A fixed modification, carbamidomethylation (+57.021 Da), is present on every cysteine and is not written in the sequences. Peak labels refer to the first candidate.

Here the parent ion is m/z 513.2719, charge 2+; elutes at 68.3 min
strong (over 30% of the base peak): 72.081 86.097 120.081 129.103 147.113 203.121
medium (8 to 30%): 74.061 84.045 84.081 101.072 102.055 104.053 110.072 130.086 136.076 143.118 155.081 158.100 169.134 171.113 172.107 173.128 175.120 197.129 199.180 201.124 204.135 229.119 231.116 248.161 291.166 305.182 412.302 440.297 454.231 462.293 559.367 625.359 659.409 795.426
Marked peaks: 72.081 -> imm. V | 84.045 -> imm. E-H2O | 84.081 -> imm. K-NH3 | 86.097 -> imm. L/I | 102.055 -> imm. E | 104.053 -> imm. M | 129.103 -> y1-H2O | 130.086 -> y1-NH3 | 136.076 -> imm. Y | 147.113 -> y1 | 203.121 -> a2 | 231.116 -> b2 | 291.166 -> y3 | 454.231 -> y4 | 795.426 -> y7
Peptide: MVEVIYGSK (near certain, 99%)
Mods: none
Chemical formula: C46H76N10O14S
Precursor error: +2.9 ppm
Matched intensity: 51%
Bond coverage: 4 of 8
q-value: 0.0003
Protein match: Enoyl-CoA Hydratase (ech-8, O17761)
Position in protein: 186-194
Protein's organism: Caenorhabditis elegans
Stretches of unproven order: M1-V2, E3-I5, G7-S8

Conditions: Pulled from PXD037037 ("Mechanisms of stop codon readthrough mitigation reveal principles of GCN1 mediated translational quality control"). Species in the dataset: Caenorhabditis elegans and Homo sapiens. Digestion enzyme: trypsin. Instrument: Q Exactive HF, HCD.